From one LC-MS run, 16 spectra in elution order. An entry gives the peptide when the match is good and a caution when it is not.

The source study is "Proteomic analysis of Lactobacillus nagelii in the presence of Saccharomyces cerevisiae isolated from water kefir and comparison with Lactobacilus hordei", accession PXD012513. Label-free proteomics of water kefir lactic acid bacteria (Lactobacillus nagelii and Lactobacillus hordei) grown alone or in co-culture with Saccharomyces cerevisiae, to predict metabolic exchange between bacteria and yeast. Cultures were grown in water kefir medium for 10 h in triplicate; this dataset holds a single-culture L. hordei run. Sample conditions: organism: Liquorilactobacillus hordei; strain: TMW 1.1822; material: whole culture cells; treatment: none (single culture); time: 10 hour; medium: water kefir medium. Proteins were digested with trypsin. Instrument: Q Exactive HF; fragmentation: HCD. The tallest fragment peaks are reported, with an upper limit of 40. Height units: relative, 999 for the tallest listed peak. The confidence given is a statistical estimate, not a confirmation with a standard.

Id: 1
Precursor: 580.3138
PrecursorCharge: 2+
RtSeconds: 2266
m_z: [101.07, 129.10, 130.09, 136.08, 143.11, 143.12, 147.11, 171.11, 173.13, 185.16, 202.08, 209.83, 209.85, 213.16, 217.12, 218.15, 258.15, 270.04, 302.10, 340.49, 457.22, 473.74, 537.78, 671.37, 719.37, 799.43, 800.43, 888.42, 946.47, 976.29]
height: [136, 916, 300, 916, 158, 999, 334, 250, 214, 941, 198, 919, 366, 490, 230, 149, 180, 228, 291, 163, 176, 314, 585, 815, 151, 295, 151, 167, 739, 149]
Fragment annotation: 147.11 = y1 +K, 218.15 = y2 +A, 671.37 = y7, 799.43 = y8 +Q, 946.47 = y9 +M[Oxidation], 473.74 = y9++, 213.16 = b2 +IV, 129.10 = y1-H2O, 130.09 = y1-NH3, 185.16 = a2, 101.07 = immonium Q
Interpretation: IVM[Oxidation]QGGPELAK at M+1
Match confidence: very strong, 99%
Calculated monoisotopic mass: 1157.6114 Da
Taxon: Liquorilactobacillus hordei

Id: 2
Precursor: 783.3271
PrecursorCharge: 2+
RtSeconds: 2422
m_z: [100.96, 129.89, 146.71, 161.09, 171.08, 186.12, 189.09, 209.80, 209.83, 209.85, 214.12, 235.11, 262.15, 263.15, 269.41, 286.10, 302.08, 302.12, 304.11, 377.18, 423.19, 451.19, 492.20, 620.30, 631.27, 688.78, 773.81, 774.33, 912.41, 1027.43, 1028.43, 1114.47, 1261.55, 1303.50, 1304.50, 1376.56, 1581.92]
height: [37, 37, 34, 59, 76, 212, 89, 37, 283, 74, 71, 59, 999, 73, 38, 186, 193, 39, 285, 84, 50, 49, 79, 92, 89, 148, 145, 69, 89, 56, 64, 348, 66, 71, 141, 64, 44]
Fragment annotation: 262.15 = y2 +SR, 377.18 = y3 +D, 492.20 = y4 +D, 620.30 = y5 +K, 912.41 = y7 +EY, 1027.43 = y8 +D, 1114.47 = y9 +S, 1261.55 = y10 +F, 631.27 = y10++, 1376.56 = y11 +D, 688.78 = y11++, 189.09 = b2 +ST, 304.11 = b3 +D, 451.19 = b4 +F, 1303.50 = b11, 171.08 = b2-H2O, 286.10 = b3-H2O, 161.09 = a2, 423.19 = a4, 773.81 = precursor-H2O++, 235.11 = internal-FS, 1304.50 = b11 13C
Interpretation: STDFSDEYKDDSR at M+1
Match confidence: very strong, 99%
Calculated monoisotopic mass: 1563.6325 Da
Taxon: Liquorilactobacillus hordei

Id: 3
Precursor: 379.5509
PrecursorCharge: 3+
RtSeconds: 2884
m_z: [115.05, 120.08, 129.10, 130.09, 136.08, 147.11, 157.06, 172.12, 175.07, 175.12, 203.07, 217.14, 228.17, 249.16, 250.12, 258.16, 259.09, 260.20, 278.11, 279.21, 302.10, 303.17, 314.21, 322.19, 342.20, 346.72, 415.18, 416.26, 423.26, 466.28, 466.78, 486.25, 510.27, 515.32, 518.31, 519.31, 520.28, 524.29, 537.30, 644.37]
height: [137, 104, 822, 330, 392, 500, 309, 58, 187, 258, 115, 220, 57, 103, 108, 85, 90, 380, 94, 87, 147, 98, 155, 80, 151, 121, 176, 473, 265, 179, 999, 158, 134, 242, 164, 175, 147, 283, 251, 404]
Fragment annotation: 147.11 = y1 +K, 260.20 = y2 +L, 423.26 = y3 +Y, 537.30 = y4 +N, 228.17 = b2 +VK, 486.25 = b4 +EE, 129.10 = y1-H2O, 130.09 = y1-NH3, 520.28 = y4-NH3, 510.27 = y8-NH3++, 136.08 = immonium Y
Interpretation: VKEELNYLK at M+1
Match confidence: very strong, 99%
Calculated monoisotopic mass: 1134.6285 Da
Taxon: Liquorilactobacillus hordei

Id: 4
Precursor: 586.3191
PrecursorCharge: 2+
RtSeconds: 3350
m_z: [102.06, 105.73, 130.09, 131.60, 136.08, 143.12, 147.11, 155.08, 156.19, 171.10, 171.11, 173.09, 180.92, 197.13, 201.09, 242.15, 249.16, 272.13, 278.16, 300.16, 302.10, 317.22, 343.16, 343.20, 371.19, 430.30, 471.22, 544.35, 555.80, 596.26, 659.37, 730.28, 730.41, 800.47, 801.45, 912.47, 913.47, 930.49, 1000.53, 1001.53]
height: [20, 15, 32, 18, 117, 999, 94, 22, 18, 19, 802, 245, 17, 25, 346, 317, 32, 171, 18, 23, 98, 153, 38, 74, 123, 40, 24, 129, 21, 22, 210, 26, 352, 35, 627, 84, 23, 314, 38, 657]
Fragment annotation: 147.11 = y1 +K, 317.22 = y3 +GI, 430.30 = y4 +L, 544.35 = y5 +N, 659.37 = y6 +N[Deamidated], 730.41 = y7 +A, 801.45 = y8 +A, 930.49 = y9 +E, 1001.53 = y10 +A, 171.11 = b2 +AV, 242.15 = b3 +A, 371.19 = b4 +E, 130.09 = y1-NH3, 912.47 = y9-H2O, 913.47 = y9-NH3, 143.12 = a2, 343.20 = a4, 173.09 = internal-AE-CO, 201.09 = internal-AE, 272.13 = internal-AEA, 300.16 = internal-VAE, 102.06 = immonium E
Interpretation: AVAEAAN[Deamidated]NLGIK
Match confidence: strong, 95%
Not ruled out: AVAEAANN[Deamidated]LGIK - very weak, 5%
Calculated monoisotopic mass: 1170.6245 Da
Taxon: Liquorilactobacillus hordei

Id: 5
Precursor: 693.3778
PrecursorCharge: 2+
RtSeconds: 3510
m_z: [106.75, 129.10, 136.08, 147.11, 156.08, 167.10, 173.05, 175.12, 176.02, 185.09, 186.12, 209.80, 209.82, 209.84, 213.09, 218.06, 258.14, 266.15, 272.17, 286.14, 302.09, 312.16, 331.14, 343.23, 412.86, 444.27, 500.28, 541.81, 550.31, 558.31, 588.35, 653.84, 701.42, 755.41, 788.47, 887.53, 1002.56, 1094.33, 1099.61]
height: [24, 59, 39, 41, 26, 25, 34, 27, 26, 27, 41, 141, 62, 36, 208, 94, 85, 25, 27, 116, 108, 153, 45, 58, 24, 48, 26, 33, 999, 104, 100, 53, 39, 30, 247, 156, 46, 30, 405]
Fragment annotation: 147.11 = y1 +K, 588.35 = y5, 701.42 = y6 +I, 788.47 = y7 +S, 887.53 = y8 +V, 444.27 = y8++, 1002.56 = y9 +D, 1099.61 = y10 +P, 550.31 = y10++, 173.05 = b2 +DG, 286.14 = b3 +I, 129.10 = y1-H2O, 258.14 = a3, 185.09 = internal-PD-CO, 213.09 = internal-PD, 312.16 = internal-PDV
Interpretation: DGIPDVSISRPTK at M+1
Match confidence: very strong, 99%
Calculated monoisotopic mass: 1383.7358 Da
Taxon: Liquorilactobacillus hordei

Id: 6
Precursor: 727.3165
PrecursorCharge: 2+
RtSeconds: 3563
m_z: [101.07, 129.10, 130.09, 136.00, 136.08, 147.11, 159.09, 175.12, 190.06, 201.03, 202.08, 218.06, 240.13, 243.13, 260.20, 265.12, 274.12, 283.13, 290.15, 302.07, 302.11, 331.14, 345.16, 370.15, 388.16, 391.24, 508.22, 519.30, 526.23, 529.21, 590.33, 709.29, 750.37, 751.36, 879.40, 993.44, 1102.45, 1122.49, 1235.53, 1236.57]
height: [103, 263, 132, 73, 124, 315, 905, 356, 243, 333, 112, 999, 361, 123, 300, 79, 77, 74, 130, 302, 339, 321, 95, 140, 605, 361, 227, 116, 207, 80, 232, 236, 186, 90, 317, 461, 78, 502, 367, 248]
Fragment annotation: 147.11 = y1 +K, 260.20 = y2 +L, 391.24 = y3 +M, 519.30 = y4 +Q, 590.33 = y5 +A, 750.37 = y6 +C[Carbamidomethyl], 879.40 = y7 +E, 993.44 = y8 +N, 1122.49 = y9 +E, 218.06 = b2 +GC[Carbamidomethyl], 331.14 = b3 +L, 129.10 = y1-H2O, 130.09 = y1-NH3, 190.06 = a2, 243.13 = internal-LE, 274.12 = internal-C[Carbamidomethyl]L, 101.07 = immonium Q
Interpretation: GC[Carbamidomethyl]LENEC[Carbamidomethyl]AQMLK at M+1
Match confidence: very strong, 99%
Calculated monoisotopic mass: 1451.6207 Da
Taxon: Liquorilactobacillus hordei

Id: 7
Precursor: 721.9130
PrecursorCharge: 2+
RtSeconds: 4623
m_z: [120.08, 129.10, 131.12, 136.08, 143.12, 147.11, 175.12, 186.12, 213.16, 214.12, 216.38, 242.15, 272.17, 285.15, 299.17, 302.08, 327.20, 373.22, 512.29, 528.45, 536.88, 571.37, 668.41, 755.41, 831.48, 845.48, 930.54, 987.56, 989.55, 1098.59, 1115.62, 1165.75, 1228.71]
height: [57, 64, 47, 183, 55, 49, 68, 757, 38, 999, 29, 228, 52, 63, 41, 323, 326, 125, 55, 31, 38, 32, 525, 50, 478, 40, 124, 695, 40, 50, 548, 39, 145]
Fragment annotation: 175.12 = y1 +R, 272.17 = y2 +P, 373.22 = y3 +T, 668.41 = y6 +PVV, 831.48 = y7 +Y, 930.54 = y8 +V, 987.56 = y9 +G, 1115.62 = y10 +Q, 1228.71 = y11 +I, 214.12 = b2 +NV, 327.20 = b3 +I, 512.29 = b5 +QG, 1098.59 = y10-NH3, 186.12 = a2, 213.16 = internal-VI, 242.15 = internal-IQ, 285.15 = internal-QGV, 299.17 = internal-IQG, 136.08 = immonium Y
Interpretation: NVIQGVYPVVTPR at M+1
Match confidence: very strong, 99%
Calculated monoisotopic mass: 1440.8089 Da
Taxon: Liquorilactobacillus hordei

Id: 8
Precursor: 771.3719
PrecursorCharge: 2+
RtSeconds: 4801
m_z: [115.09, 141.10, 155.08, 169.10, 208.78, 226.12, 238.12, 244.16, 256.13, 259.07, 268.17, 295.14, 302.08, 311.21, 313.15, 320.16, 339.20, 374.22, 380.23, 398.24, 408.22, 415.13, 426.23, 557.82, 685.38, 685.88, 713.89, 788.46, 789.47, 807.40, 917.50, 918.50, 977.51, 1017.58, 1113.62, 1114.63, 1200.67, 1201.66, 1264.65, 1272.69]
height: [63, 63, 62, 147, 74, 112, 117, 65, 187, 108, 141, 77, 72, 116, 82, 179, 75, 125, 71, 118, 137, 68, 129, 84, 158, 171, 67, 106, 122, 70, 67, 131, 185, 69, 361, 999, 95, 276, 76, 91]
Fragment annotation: 807.40 = y7, 977.51 = y9 +GL, 1264.65 = y12 +SSL, 259.07 = b2-H2O
Interpretation: EM[Oxidation]SSLGLNAFVNDK at M+1
Match confidence: weak, 60%

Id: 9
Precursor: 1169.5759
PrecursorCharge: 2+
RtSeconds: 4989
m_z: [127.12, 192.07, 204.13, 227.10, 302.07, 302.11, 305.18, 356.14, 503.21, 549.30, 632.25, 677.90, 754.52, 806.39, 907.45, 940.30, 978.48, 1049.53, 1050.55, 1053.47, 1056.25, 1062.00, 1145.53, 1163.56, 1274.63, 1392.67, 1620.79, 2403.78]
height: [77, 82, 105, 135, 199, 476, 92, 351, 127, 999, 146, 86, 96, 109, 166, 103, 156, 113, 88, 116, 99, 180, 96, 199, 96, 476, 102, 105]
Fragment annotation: 204.13 = y2 +GK, 305.18 = y3 +T, 549.30 = y5 +PF, 806.39 = y7 +EQ, 907.45 = y8 +T, 978.48 = y9 +A, 1049.53 = y10 +A, 1163.56 = y11 +N, 1392.67 = y13 +TQ, 1620.79 = y15 +EV, 1062.00 = y19++, 1053.47 = y19-NH3++, 227.10 = internal-PE, 356.14 = internal-PEE, 503.21 = internal-PEEF, 632.25 = internal-PEEFE
Interpretation: LTPEEFEVTQNAATEQPFTGK at M+1
Match confidence: strong, 90%
Calculated monoisotopic mass: 2336.1172 Da
Taxon: Liquorilactobacillus hordei

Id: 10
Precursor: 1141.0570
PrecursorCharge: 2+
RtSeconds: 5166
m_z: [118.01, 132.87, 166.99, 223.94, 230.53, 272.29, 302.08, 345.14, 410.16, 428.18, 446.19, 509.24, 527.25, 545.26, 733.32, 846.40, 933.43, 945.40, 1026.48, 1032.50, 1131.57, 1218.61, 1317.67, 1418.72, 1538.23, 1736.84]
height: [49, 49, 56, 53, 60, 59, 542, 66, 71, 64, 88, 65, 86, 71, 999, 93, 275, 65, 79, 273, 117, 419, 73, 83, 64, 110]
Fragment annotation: 733.32 = y6, 846.40 = y7 +L, 933.43 = y8 +S, 1032.50 = y9 +V, 1131.57 = y10 +V, 1218.61 = y11 +S, 1317.67 = y12 +V, 1418.72 = y13 +T, 345.14 = b4, 446.19 = b5 +T, 545.26 = b6 +V, 428.18 = b5-H2O, 527.25 = b6-H2O
Interpretation: SAADTVSETTVSVVSLPNDEMK at M+1
Match confidence: very strong, 99%
Calculated monoisotopic mass: 2279.0839 Da

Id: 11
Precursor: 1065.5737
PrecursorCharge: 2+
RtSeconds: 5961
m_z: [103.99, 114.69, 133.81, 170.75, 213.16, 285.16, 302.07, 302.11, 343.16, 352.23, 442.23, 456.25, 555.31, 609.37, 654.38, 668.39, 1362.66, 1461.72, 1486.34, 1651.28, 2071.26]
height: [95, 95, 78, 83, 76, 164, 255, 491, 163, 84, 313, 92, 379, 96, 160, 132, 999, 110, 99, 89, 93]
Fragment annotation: 1362.66 = y12, 1461.72 = y13 +V, 343.16 = b3 +IND, 456.25 = b4 +L, 555.31 = b5 +V, 668.39 = b6 +L, 213.16 = internal-LV, 442.23 = internal-NDLV
Interpretation: INDLVLVPSENSEQFIVGR at M+1
Match confidence: strong, 90%
Calculated monoisotopic mass: 2128.1164 Da
Taxon: Liquorilactobacillus hordei

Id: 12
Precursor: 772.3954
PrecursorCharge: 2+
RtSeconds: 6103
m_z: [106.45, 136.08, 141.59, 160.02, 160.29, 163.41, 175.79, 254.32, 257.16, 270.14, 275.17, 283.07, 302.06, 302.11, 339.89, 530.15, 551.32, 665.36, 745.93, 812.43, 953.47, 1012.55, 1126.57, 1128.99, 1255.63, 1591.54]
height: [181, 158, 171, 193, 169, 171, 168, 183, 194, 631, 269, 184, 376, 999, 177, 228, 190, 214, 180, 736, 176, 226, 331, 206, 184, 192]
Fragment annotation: 275.17 = y2 +QK, 551.32 = y4 +YL, 665.36 = y5 +N, 812.43 = y6 +F, 1012.55 = y8 +SI, 1255.63 = y10 +EN, 257.16 = y2-H2O, 270.14 = b3-H2O, 136.08 = immonium Y
Interpretation: SSIENSIFNYLQK at M+1
Match confidence: very strong, 99%
Calculated monoisotopic mass: 1541.7726 Da
Taxon: Liquorilactobacillus hordei

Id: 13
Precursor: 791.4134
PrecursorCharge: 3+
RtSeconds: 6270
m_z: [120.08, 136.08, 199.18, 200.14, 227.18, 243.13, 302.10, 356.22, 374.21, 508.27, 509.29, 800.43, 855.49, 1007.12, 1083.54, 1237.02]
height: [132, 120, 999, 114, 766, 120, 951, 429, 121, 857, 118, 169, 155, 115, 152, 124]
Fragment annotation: 508.27 = y4, 855.49 = y7 +PIH, 1083.54 = y9 +NN, 227.18 = b2 +IL, 356.22 = b3 +E, 199.18 = a2, 243.13 = internal-LE, 120.08 = immonium F, 136.08 = immonium Y
Interpretation: ILELAETEELFNNPIHPYTK at M+1
Match confidence: strong, 90%
Calculated monoisotopic mass: 2370.2107 Da
Taxon: Liquorilactobacillus hordei

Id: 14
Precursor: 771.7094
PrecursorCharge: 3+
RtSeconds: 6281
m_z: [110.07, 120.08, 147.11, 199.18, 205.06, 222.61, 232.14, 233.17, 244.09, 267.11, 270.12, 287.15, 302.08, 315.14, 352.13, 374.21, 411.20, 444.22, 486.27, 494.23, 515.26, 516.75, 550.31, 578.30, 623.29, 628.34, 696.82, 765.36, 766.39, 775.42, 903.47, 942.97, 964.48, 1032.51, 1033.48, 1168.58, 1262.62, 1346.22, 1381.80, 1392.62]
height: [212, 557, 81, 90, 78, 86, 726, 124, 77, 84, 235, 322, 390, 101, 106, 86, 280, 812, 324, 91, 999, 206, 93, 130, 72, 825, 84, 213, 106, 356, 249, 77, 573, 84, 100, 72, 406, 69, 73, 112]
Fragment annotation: 232.14 = y2 +GR, 444.22 = y4 +PD, 222.61 = y4++, 515.26 = y5 +A, 628.34 = y6 +L, 775.42 = y7 +F, 903.47 = y8 +Q, 1262.62 = y11 +PFD, 315.14 = b2 +QW, 623.29 = y11-NH3++, 411.20 = b3-NH3, 766.39 = b6-H2O, 1032.51 = b8-H2O, 1033.48 = b8-NH3, 516.75 = b8-H2O++, 1392.62 = b11-NH3, 696.82 = b11-NH3++, 287.15 = a2, 765.36 = precursor-H2O+++, 244.09 = internal-EN, 267.11 = internal-HE, 494.23 = internal-ENIH, 110.07 = immonium H, 120.08 = immonium F
Interpretation: QWLENIHEPFDQFLAPDGR at M+1
Match confidence: strong, 90%
Calculated monoisotopic mass: 2311.1022 Da
Taxon: Liquorilactobacillus hordei

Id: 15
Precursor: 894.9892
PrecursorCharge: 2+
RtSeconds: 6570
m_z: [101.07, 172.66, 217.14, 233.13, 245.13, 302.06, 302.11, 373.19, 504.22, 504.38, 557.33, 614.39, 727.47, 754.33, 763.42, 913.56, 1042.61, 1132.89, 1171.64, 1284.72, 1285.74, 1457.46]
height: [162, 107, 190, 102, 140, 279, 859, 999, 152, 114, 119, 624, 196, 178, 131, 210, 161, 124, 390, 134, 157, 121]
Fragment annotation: 614.39 = y6, 727.47 = y7 +L, 913.56 = y9 +SV, 1042.61 = y10 +E, 1171.64 = y11 +E, 1284.72 = y12 +L, 245.13 = b2 +MI, 373.19 = b3 +Q, 504.22 = b4 +M, 763.42 = y14-H2O++, 217.14 = a2, 101.07 = immonium Q
Interpretation: MIQMLEESVLPIASVK at M+1
Match confidence: very strong, 99%
Calculated monoisotopic mass: 1786.9573 Da
Taxon: Liquorilactobacillus hordei

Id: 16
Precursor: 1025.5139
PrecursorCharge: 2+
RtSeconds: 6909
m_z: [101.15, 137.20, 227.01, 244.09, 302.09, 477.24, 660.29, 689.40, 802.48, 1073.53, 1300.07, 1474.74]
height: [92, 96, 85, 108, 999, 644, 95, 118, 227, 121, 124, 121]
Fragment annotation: 477.24 = y5, 689.40 = y7 +LV, 802.48 = y8 +I, 244.09 = b3 +DAG
Interpretation: DAGLSMSEIDEVILVGGSTR at M+1
Match confidence: weak, 60%